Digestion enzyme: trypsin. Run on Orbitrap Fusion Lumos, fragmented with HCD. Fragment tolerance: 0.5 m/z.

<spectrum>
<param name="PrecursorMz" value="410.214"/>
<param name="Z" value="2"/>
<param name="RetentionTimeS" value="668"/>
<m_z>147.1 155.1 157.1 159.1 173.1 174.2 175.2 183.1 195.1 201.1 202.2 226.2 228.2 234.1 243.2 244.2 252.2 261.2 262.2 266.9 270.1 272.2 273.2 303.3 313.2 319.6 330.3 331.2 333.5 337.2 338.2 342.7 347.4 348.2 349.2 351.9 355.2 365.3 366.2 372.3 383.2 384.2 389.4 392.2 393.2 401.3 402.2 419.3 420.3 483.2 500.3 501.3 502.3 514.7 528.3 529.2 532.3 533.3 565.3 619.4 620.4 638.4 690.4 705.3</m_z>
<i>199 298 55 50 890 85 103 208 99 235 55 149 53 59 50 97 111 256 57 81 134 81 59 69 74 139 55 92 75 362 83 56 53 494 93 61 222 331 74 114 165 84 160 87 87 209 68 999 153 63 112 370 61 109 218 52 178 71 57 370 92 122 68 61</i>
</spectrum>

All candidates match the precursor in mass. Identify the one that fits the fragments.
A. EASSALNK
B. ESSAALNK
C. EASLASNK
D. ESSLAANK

EASLASNK, listed as C.

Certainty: 99%
Assigned peaks: 147.1 [y1]; 173.1 [a2]; 183.1 [b2-H2O]; 201.1 [b2]; 243.2 [y2-H2O]; 244.2 [y2-NH3]; 261.2 [y2]; 266.9 [y5(2+)]; 270.1 [b3-H2O]; 330.3 [y3-H2O]; 331.2 [y3-NH3]; 348.2 [y3]; 383.2 [b4-H2O]; 419.3 [y4]; 420.3 [y4+i]; 532.3 [y5]; 533.3 [y5+i]; 619.4 [y6]; 620.4 [y6+i]; 690.4 [y7]